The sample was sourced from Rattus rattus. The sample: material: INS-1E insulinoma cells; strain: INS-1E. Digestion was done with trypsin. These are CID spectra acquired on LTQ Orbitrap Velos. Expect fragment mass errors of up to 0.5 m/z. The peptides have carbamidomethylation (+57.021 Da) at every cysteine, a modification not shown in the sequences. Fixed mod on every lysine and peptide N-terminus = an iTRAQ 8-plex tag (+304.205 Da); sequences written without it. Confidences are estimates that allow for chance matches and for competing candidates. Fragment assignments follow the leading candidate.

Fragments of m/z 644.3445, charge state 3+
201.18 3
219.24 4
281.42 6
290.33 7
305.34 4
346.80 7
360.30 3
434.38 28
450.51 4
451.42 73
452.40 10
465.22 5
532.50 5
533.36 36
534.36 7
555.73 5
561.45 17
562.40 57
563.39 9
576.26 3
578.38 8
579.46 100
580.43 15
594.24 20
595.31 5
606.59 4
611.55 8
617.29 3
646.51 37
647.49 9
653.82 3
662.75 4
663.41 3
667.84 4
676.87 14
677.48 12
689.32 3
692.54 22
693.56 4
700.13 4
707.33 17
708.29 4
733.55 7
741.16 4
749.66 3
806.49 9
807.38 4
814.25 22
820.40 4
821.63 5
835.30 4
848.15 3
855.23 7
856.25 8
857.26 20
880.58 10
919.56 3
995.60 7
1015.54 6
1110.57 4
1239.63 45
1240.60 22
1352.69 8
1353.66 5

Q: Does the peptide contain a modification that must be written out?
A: Yes, this peptide carries oxidation on M5.

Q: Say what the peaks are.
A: y1 (451.42) | y2 (579.46) | y2++ (290.33) | y3 (692.54) | y3++ (346.80) | y4 (821.63) | y9++ (700.13) | y10++ (749.66) | b1 (434.38) | b2 (533.36) | b3 (646.51) | b4 (733.55) | b5 (880.58) | b6 (995.60) | b7 (1110.57) | b8 (1239.63) | b9 (1352.69) | b9++ (676.87) | y2-H2O (561.45) | y2-NH3 (562.40) | y5-NH3 (919.56) | b8-H2O++ (611.55) | y1 M+1 (452.40) | b2 M+1 (534.36) | y2-NH3 M+1 (563.39) | y2 M+1 (580.43) | b3 M+1 (647.49) | y3 M+1 (693.56) | b8 M+1 (1240.60) | b9 M+1 (1353.66)

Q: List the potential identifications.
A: EVLSM[Oxidation]DDEIQK (prob. 99%)

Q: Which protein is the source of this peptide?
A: Glutamine--fructose-6-phosphate aminotransferase [isomerizing] 1 (Gfpt1, P82808, Rattus norvegicus), residues 519 to 529.

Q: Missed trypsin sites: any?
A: Zero.

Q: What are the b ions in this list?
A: b1, b2, b3, b4, b5, b6, b7, b8 and b9.